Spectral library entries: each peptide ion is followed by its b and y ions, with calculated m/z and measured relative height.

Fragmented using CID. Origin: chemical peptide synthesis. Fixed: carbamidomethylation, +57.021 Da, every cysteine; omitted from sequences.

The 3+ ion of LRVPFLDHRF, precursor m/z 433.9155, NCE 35
(166.086 6.6) "y1"
(185.134 1.1) "b3++"
(230.127 45.7) "y3++"
(233.660 10.0) "b4++"
(270.192 14.9) "b2"
(287.640 20.5) "y4++"
(307.195 4.4) "b5++"
(322.187 13.6) "y2"
(344.182 22.7) "y5++"
(363.737 15.1) "b6++"
(369.261 34.9) "b3"
(417.716 3.8) "y6++"
(421.250 10.1) "b7++"
(459.246 85.4) "y3"
(466.243 6.2) "y7++"
(466.314 6.2) "b4"
(489.780 5.9) "b8++"
(515.777 6.2) "y8++"
(567.830 9.7) "b9++"
(574.273 87.2) "y4"
(593.828 2.0) "y9++"
(613.382 100.0) "b5"
(687.357 23.1) "y5"
(726.466 9.9) "b6"
(834.426 2.1) "y6"
(841.493 14.4) "b7"
(931.478 0.1) "y7"
(978.552 0.1) "b8"
(1030.547 0.1) "y8"

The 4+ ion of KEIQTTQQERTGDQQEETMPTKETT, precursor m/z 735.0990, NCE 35
(221.113 0.9) "y2"
(250.147 0.2) "b4++"
(258.145 0.8) "b2"
(290.153 0.2) "y5++"
(338.679 8.2) "y6++"
(350.156 0.5) "y3"
(351.195 0.5) "b6++"
(371.229 1.2) "b3"
(404.199 1.7) "y7++"
(415.224 0.5) "b7++"
(454.723 1.2) "y8++"
(467.576 0.2) "b12+++"
(478.251 1.6) "y4"
(479.254 1.1) "b8++"
(499.287 1.0) "b4"
(505.918 0.3) "b13+++"
(519.245 0.8) "y9++"
(543.775 1.6) "b9++"
(548.604 2.8) "b14+++"
(579.298 2.3) "y5"
(583.766 0.7) "y10++"
(591.290 6.5) "b15+++"
(600.335 1.4) "b5"
(621.826 4.9) "b10++"
(647.795 2.5) "y11++"
(672.349 4.1) "b11++"
(676.351 100.0) "y6"
(677.319 66.9) "b17+++"
(700.860 14.5) "b12++"
(703.652 1.7) "y18+++"
(711.824 68.1) "y12++"
(746.338 1.2) "y19+++"
(758.374 12.2) "b13++"
(769.338 0.1) "y13++"
(787.033 2.1) "b20+++"
(807.392 6.5) "y7"
(813.703 1.0) "y21+++"
(820.715 3.9) "b21+++"
(822.403 14.3) "b14++"
(829.441 1.4) "b7"
(848.373 0.2) "y15++"
(856.389 0.9) "y22+++"
(863.413 5.6) "b22+++"
(886.432 24.0) "b15++"
(906.428 93.5) "b23+++"
(908.439 8.0) "y8"
(937.098 1.3) "y24+++"
(950.953 22.4) "b16++"
(957.500 1.2) "b8"
(990.944 0.2) "y17++"
(1015.475 24.2) "b17++"
(1037.482 1.7) "y9"
(1054.974 0.3) "y18++"
(1065.999 57.4) "b18++"
(1086.543 0.8) "b9"
(1119.003 0.3) "y19++"
(1131.519 34.8) "b19++"
(1166.525 0.5) "y10"
(1169.527 0.1) "y20++"
(1180.045 0.1) "b20++"
(1230.569 1.3) "b21++"
(1242.644 0.1) "b10"
(1294.583 0.1) "y11"
(1294.616 0.1) "b22++"
(1515.740 0.3) "b13"

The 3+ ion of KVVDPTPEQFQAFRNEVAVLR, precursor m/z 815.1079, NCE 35
(270.163 0.1) "b5++"
(279.192 0.1) "y5++"
(288.203 0.2) "y2"
(327.239 0.7) "b3"
(369.213 0.1) "b7++"
(387.271 0.1) "y3"
(442.266 7.0) "b4"
(458.309 0.1) "y4"
(478.785 0.1) "y8++"
(539.319 0.1) "b5"
(552.320 0.2) "y9++"
(557.377 0.9) "y5"
(571.298 0.1) "b10++"
(587.838 0.3) "y10++"
(640.366 0.5) "b6"
(670.846 0.4) "b12++"
(686.420 0.2) "y6"
(725.402 1.0) "y12++"
(737.419 0.3) "b7"
(789.431 2.2) "y13++"
(800.462 1.4) "y7"
(822.431 0.1) "b14++"
(853.952 0.2) "y14++"
(866.462 0.5) "b8"
(902.479 5.9) "y15++"
(943.973 0.6) "b16++"
(953.003 1.6) "y16++"
(956.564 0.1) "y8"
(993.508 2.1) "b17++"
(1001.529 100.0) "y17++"
(1029.026 0.5) "b18++"
(1059.042 11.8) "y18++"
(1078.560 0.5) "b19++"
(1103.632 0.1) "y9"
(1108.577 18.9) "y19++"
(1135.102 0.9) "b20++"
(1141.589 0.1) "b10"
(1158.111 9.2) "y20++"
(1174.669 0.1) "y10"
(1269.647 0.1) "b11"
(1302.728 0.1) "y11"
(1340.684 0.1) "b12"

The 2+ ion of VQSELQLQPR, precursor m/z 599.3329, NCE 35
(175.119 2.3) "y1"
(228.134 23.6) "b2"
(272.172 63.7) "y2"
(315.166 4.4) "b3"
(321.190 0.1) "y5++"
(377.732 0.3) "y6++"
(400.230 43.0) "y3"
(442.253 0.3) "y7++"
(444.209 5.2) "b4"
(513.314 25.7) "y4"
(549.799 6.9) "y9++"
(557.293 10.1) "b5"
(641.373 28.0) "y5"
(685.352 11.8) "b6"
(754.457 21.0) "y6"
(798.436 28.0) "b7"
(883.500 13.4) "y7"
(926.494 54.8) "b8"
(970.532 100.0) "y8"
(1023.547 0.9) "b9"
(1098.590 0.1) "y9"

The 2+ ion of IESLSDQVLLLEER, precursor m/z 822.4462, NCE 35
(243.134 2.8) "b2"
(304.162 20.0) "y2"
(330.166 6.6) "b3"
(433.204 71.3) "y3"
(436.266 0.2) "y7++"
(443.250 3.4) "b4"
(500.295 0.1) "y8++"
(530.282 2.6) "b5"
(546.288 100.0) "y4"
(601.325 1.1) "y10++"
(645.309 8.1) "b6"
(657.867 1.6) "y11++"
(659.372 84.4) "y5"
(701.383 22.4) "y12++"
(765.904 4.7) "y13++"
(772.456 86.2) "y6"
(773.368 20.9) "b7"
(871.525 29.4) "y7"
(872.436 31.9) "b8"
(985.520 37.9) "b9"
(999.583 25.4) "y8"
(1098.604 48.9) "b10"
(1114.610 32.3) "y9"
(1201.642 70.6) "y10"
(1211.688 43.8) "b11"
(1314.726 11.8) "y11"
(1340.731 10.7) "b12"
(1401.758 38.0) "y12"
(1469.773 5.4) "b13"
(1530.801 1.1) "y13"

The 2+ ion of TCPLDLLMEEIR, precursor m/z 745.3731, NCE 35
(262.086 19.8) "b2"
(288.203 3.6) "y2"
(359.138 1.1) "b3"
(417.246 4.0) "y3"
(452.252 0.9) "y7++"
(472.222 4.5) "b4"
(509.766 0.3) "y8++"
(546.288 10.7) "y4"
(566.308 0.5) "y9++"
(587.249 4.9) "b5"
(614.834 72.6) "y10++"
(677.329 17.6) "y5"
(694.849 3.8) "y11++"
(700.333 8.6) "b6"
(790.413 12.0) "y6"
(813.417 7.9) "b7"
(903.497 8.0) "y7"
(944.458 5.6) "b8"
(1018.524 10.6) "y8"
(1073.501 2.2) "b9"
(1131.608 1.4) "y9"
(1202.543 3.1) "b10"
(1228.661 100.0) "y10"
(1315.627 3.8) "b11"